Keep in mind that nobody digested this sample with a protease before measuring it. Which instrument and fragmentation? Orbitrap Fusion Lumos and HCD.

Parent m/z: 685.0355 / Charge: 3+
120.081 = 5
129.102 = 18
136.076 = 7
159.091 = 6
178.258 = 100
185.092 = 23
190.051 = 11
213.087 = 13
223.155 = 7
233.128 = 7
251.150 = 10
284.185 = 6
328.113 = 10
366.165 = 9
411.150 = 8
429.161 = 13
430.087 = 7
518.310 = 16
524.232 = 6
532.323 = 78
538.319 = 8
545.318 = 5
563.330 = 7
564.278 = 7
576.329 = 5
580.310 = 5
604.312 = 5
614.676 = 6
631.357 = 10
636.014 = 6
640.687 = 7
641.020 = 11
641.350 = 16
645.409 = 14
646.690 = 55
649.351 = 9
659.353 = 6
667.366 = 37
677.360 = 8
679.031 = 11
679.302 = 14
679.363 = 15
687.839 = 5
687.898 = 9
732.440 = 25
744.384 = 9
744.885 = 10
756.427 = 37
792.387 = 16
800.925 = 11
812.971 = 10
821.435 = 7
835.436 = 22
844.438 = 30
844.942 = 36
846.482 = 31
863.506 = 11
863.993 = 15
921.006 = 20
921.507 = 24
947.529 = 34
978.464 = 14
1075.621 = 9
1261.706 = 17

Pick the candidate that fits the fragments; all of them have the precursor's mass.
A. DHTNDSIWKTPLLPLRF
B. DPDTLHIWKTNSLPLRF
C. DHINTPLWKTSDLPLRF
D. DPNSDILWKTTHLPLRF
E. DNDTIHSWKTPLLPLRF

Option B, DPDTLHIWKTNSLPLRF. For the b and y ions, the match counts are 2 for A, 20 for B, 2 for C, 5 for D and 2 for E.

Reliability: 0.99
Assigned peaks:
532.32  y4
646.69  y16^3
756.43  y12^2
947.53  y8
846.48  y7
732.44  y6
921.51  y15^2 13C
185.09  a2
921.01  y15^2
1261.71  y10
792.39  b7
679.36  prec-17^3
679.30  b6
645.41  y5
978.46  b8
429.16  b4
213.09  b2
679.03  prec-18^3
251.15  internal LH
812.97  y13^2
328.11  b3
631.36  y10^2
1075.62  y9
687.90  y11^2
411.15  b4-18
538.32  y9^2
677.36  internal PDTLHI
564.28  internal PDTLH
223.16  internal LH-28
159.09  W immonium
524.23  b5-18
120.08  F immonium
604.31  b10^2